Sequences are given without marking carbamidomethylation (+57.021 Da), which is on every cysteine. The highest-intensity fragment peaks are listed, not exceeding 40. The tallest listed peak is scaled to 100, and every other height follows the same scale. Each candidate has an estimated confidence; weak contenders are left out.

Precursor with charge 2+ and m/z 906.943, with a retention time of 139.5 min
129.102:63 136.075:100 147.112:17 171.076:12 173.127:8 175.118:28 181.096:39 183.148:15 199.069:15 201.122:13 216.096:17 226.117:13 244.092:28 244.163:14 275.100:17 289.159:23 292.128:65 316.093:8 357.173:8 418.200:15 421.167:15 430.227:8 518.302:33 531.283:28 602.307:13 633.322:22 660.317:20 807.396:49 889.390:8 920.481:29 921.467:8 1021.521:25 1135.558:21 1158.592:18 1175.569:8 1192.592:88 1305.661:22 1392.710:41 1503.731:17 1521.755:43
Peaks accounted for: 175.118 (y1 +R); 289.159 (y2 +N); 418.200 (y3 +E); 531.283 (y4 +L); 660.317 (y5 +E); 807.396 (y6 +F); 920.481 (y7 +I); 1021.521 (y8 +T); 1135.558 (y9 +N); 1192.592 (y10 +G); 1305.661 (y11 +L); 1392.710 (y12 +S); 1521.755 (y13 +E); 292.128 (b2 +YQ); 421.167 (b3 +E); 1175.569 (y10-NH3); 1503.731 (y13-H2O); 275.100 (b2-NH3); 173.127 (int SL-CO); 201.122 (int SL); 216.096 (int NT); 244.092 (int EN); 357.173 (int LEN); 136.075 (Imm-Y)
Proposed peptides:
#1 YQESLGNTIFELENR [almost certain, 99%]
Chemical formula: C79H121N21O28
Share of listed intensity explained: 70%
Bond coverage: 13 of 14
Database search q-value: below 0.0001
Observed mass: 1811.871 Da

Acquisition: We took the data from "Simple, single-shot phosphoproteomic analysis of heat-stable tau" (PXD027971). Species in the dataset: Macaca mulatta and Rattus norvegicus. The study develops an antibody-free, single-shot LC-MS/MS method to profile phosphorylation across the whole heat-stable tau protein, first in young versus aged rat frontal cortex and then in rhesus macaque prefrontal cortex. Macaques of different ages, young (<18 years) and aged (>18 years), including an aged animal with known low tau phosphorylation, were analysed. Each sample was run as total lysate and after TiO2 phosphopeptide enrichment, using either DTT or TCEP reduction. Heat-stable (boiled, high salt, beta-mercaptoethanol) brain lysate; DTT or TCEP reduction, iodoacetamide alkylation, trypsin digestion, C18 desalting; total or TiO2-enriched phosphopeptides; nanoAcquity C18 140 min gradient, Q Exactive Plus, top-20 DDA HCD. Experimental condition: material: dorsolateral prefrontal cortex; time: 28.6 years of age; age group: aged; extract: heat-stable fraction, total lysate (unenriched). Proteolysis was carried out with trypsin.